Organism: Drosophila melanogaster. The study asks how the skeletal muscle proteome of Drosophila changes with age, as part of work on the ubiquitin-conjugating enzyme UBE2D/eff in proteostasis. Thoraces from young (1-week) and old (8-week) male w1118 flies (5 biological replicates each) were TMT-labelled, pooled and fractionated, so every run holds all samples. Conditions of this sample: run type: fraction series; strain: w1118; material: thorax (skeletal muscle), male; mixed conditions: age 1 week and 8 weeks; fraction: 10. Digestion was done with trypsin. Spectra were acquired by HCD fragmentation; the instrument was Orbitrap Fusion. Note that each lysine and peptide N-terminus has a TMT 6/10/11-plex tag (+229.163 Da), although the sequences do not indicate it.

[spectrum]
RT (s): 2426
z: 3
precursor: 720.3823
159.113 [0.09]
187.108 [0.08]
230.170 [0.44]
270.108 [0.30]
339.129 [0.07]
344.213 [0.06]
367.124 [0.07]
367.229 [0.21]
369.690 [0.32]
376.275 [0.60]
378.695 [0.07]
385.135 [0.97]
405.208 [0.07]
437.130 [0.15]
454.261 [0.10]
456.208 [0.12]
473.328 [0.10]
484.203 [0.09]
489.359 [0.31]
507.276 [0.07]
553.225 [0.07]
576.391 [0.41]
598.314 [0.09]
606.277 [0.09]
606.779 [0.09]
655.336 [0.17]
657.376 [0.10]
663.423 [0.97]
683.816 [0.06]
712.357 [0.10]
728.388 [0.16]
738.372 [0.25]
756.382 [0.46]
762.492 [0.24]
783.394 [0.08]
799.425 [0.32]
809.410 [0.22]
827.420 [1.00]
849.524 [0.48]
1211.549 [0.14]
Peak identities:
  376.28 y1
  489.36 y2
  576.39 y3
  663.42 y4
  762.49 y5
  849.52 y6
  367.23 b1
  454.26 b2
  598.31 b4
  655.34 b5
  756.38 b6
  378.70 b6++
  827.42 b7
  1211.55 b11
  606.28 b11++
  738.37 b6-H2O
  369.69 b6-H2O++
  809.41 b7-H2O
  405.21 b7-H2O++
  728.39 a6
  799.43 a7
  159.11 internal VS-CO
  187.11 internal VS
  270.11 internal PGD
  385.14 internal PGDD
  484.20 internal PGDDV
  230.17 intact tag
  606.78 b11++ isotope
What it could be:
1. HSGSGTAPGDDVSVSSLK - 99%
Modified residues: only the fixed ones
Formula: C85[13C]8H153N23[15N]2O33
Mass error: -1.0 ppm
Bond coverage: 13 of 17
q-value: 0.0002
Order taken from the database: G3-S4, P8-D11